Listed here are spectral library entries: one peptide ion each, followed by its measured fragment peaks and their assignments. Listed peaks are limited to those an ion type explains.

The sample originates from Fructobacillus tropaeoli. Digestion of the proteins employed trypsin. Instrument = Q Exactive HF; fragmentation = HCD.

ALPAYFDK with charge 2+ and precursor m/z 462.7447
{70.066, 73} <P immonium>
{84.081, 22} <K-NH3 immonium>
{86.097, 100} <L/I immonium>
{120.081, 8} <F immonium>
{129.102, 17} <y(1)-H2O>
{130.086, 9} <y(1)-NH3>
{136.076, 8} <Y immonium>
{141.102, 18} <int. PA-CO>
{147.113, 15} <y(1)>
{157.133, 64} <a(2)>
{169.097, 22} <int. PA>
{185.128, 11} <b(2)>
{235.107, 7} <int. AY>
{262.139, 11} <y(2)>
{332.160, 11} <int. PAY>
{370.684, 9} <y(6)^2>
{409.207, 14} <y(3)>
{426.165, 3} <int. YFD>
{479.227, 3} <int. PAYF>
{572.272, 12} <y(4)>
{594.252, 4} <int. PAYFD>
{643.306, 14} <y(5)>
{740.361, 8} <y(6)>
Probability: 99%

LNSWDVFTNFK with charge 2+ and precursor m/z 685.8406
{72.081, 37} <V immonium>
{74.061, 4} <T immonium>
{84.081, 3} <K-NH3 immonium>
{86.097, 100} <L/I immonium>
{87.056, 4} <N immonium>
{120.081, 9} <F immonium>
{129.102, 4} <y(1)-H2O>
{147.113, 6} <y(1)>
{159.092, 22} <W immonium>
{174.087, 3} <int. NS-CO>
{200.139, 9} <a(2)>
{202.082, 7} <int. NS>
{211.108, 14} <b(2)-NH3>
{228.134, 30} <b(2)>
{246.123, 5} <int. SW-CO>
{274.119, 4} <int. SW>
{294.181, 5} <y(2)>
{297.154, 5} <b(3)-H2O>
{298.139, 3} <b(3)-NH3>
{315.166, 9} <b(3)>
{363.165, 3} <int. FTN>
{389.145, 5} <int. SWD>
{391.198, 4} <y(3)-NH3>
{408.224, 9} <y(3)>
{509.271, 9} <y(4)>
{656.339, 11} <y(5)>
{755.412, 4} <y(6)>
Probability: 99%

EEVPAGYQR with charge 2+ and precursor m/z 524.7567
{70.066, 66} <P immonium>
{72.081, 100} <V immonium>
{84.045, 10} <E-H2O immonium>
{101.071, 5} <Q immonium>
{102.055, 7} <a(1)>
{129.066, 3} <int. AG>
{136.076, 2} <Y immonium>
{141.102, 15} <int. PA-CO>
{169.097, 11} <int. PA>
{175.119, 12} <y(1)>
{226.118, 4} <int. PAG>
{231.098, 39} <a(2)>
{241.082, 32} <b(2)-H2O>
{259.092, 88} <b(2)>
{286.151, 3} <y(2)-NH3>
{303.177, 5} <y(2)>
{340.148, 4} <b(3)-H2O>
{346.180, 9} <y(6)^2>
{389.182, 2} <int. PAGY>
{466.241, 3} <y(3)>
{594.299, 26} <y(5)>
{674.323, 4} <y(6)-NH3>
{691.352, 75} <y(6)>
{790.416, 4} <y(7)>
Probability: 99%